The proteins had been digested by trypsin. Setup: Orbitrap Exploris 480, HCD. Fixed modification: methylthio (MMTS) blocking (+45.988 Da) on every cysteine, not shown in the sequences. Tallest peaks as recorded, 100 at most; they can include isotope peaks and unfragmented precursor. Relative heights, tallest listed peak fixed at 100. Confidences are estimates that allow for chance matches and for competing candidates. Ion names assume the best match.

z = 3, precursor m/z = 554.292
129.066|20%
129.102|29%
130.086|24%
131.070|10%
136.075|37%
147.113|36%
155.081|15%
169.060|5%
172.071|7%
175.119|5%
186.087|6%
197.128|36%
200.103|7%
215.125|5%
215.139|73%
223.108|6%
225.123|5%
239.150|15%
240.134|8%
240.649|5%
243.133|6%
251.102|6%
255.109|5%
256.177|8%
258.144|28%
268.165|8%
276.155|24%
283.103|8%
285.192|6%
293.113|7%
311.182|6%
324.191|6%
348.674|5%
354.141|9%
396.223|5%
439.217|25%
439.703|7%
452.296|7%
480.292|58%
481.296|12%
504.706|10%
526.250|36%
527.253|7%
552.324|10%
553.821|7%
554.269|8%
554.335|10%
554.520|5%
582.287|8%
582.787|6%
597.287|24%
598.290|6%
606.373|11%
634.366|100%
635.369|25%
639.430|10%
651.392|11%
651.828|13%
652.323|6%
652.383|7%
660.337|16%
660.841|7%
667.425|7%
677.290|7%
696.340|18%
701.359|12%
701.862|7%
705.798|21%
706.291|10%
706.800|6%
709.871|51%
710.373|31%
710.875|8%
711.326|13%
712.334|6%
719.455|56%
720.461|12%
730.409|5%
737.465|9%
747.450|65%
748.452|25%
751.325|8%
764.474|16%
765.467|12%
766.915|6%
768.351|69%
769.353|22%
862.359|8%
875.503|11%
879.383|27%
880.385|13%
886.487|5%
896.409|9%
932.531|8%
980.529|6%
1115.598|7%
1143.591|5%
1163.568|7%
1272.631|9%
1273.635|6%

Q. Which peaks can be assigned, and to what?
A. 147.113 y1 +K | 276.155 y2 +E | 439.217 y3 +Y | 526.250 y4 +S | 597.287 y5 +A | 711.326 y6 +N | 768.351 y7 +G | 896.409 y8 +Q | 1163.568 y11 +PGL | 582.287 y11^2 | 660.337 y12^2 +R | 709.871 y13^2 +V | 243.133 b2 +EI | 652.383 b6 | 765.467 b7 +L | 129.102 y1-H2O | 130.086 y1-NH3 | 258.144 y2-H2O | 751.325 y7-NH3 | 879.383 y8-NH3 | 439.703 y8-H2O^2 | 651.828 y12-NH3^2 | 701.359 y13-NH3^2 | 225.123 b2-H2O | 324.191 b3-H2O | 480.292 b4-H2O | 240.649 b4-H2O^2 | 634.366 b6-H2O | 747.450 b7-H2O | 875.503 b8-H2O | 932.531 b9-H2O | 215.139 a2 | 737.465 a7 | 155.081 int. PG | 172.071 int. GN | 186.087 int. QG | 223.108 int. SY-CO | 251.102 int. SY | 256.177 int. VR | 268.165 int. PGL | 293.113 int. YE | 311.182 int. RPG | 396.223 int. PGLQ | 136.075 Y immonium | 481.296 b4-H2O isotope | 527.253 y4 isotope | 582.787 y11^2 isotope | 598.290 y5 isotope | 635.369 b6-H2O isotope | 660.841 y12^2 isotope | 701.862 y13-NH3^2 isotope | 710.373 y13^2 isotope | 710.875 y13^2 2nd isotope | 712.334 y6 isotope | 748.452 b7-H2O isotope | 769.353 y7 isotope | 880.385 y8-NH3 isotope

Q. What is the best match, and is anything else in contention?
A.
1. EIVRPGLQGNASYEK [0.99]

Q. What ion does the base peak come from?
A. The identity of the m/z 634.366 peak is b6-H2O: the first 6 residues (EIVRPG), charge 1+ after loss of water.

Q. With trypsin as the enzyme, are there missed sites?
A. No missed sites.

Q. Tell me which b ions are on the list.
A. b2, b6 and b7.